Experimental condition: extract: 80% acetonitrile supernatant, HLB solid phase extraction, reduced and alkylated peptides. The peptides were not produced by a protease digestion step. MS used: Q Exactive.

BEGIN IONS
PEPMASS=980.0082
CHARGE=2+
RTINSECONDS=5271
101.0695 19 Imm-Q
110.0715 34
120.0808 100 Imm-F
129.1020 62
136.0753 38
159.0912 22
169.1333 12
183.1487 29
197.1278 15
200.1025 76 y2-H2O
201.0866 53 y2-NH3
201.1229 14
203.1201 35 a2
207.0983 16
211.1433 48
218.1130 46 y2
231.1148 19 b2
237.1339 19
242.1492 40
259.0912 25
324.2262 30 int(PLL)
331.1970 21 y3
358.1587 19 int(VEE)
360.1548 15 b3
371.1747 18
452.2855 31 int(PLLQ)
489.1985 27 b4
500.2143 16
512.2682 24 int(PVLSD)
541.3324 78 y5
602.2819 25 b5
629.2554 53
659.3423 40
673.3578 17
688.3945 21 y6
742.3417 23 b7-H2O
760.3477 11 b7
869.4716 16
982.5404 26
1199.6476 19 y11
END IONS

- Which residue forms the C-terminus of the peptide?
  Residue: alanine (A).

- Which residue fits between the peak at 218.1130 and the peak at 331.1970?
  The separation is 113.0840, consistent with leucine or isoleucine (L/I) at residue mass 113.0841.

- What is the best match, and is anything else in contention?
  MVEELSAPVLSDFPLLQA
Match confidence: near certain, 99%

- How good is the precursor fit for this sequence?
  Expected m/z 980.0108; deviation -2.7 ppm.

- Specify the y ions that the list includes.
  y2, y3, y5, y6 and y11.

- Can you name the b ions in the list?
  b2, b3, b4, b5 and b7.

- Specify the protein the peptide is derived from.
  Glutathione S-transferase A4 (Gsta4, P24472), residues 166 to 183.